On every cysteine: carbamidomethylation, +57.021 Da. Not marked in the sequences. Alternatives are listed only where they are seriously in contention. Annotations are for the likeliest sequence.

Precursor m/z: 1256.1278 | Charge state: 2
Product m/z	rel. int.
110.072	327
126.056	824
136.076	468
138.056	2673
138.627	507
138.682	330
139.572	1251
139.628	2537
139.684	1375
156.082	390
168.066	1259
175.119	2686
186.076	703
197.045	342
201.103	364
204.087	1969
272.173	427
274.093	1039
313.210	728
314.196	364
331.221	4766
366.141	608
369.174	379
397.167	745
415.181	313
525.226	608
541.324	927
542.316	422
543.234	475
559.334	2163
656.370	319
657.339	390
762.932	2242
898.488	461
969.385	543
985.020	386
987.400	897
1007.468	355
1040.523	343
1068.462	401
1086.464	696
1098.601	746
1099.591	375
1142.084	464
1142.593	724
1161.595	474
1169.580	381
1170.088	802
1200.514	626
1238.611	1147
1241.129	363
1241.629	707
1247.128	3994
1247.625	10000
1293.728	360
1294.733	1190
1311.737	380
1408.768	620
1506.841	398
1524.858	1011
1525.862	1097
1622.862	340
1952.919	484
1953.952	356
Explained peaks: y1 (175.119), y2 (331.221), y4 (559.334), y11 (1311.737), y11(2+) (656.370), y13 (1524.858), y13(2+) (762.932), y17(2+) (985.020), y19(2+) (1142.084), b2 (415.181), b3 (543.234), b7 (987.400), b8 (1086.464), b9 (1200.514), b16 (1952.919), y2-18 (313.210), y2-17 (314.196), y4-18 (541.324), y5-17 (657.339), y9-17 (1098.601), y11-18 (1293.728), y12-17 (1408.768), y13-18 (1506.841), y14-17 (1622.862), y18-17(2+) (1040.523), b2-18 (397.167), b3-18 (525.226), b7-18 (969.385), b8-18 (1068.462), a1 (201.103), precursor-18(2+) (1247.128), precursor-17(2+) (1247.625), y19(2+) iso1 (1142.593), y13 iso1 (1525.862)
Possible peptides:
  [Acetyl]-WWQSQNDVNPVSLQLDLDRR [40%]
Neutral mass: 2510.241 Da

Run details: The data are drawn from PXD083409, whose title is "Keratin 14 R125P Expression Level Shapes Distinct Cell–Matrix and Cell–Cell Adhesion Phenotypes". Sample source (organism): Homo sapiens. Sample conditions: material: integrin adhesion complexes from keratinocytes; time: 72 h culture; extract: DTBP-crosslinked integrin adhesion complex isolation, in-gel trypsin digestion. Digestion was done with trypsin. MS used: Q Exactive HF.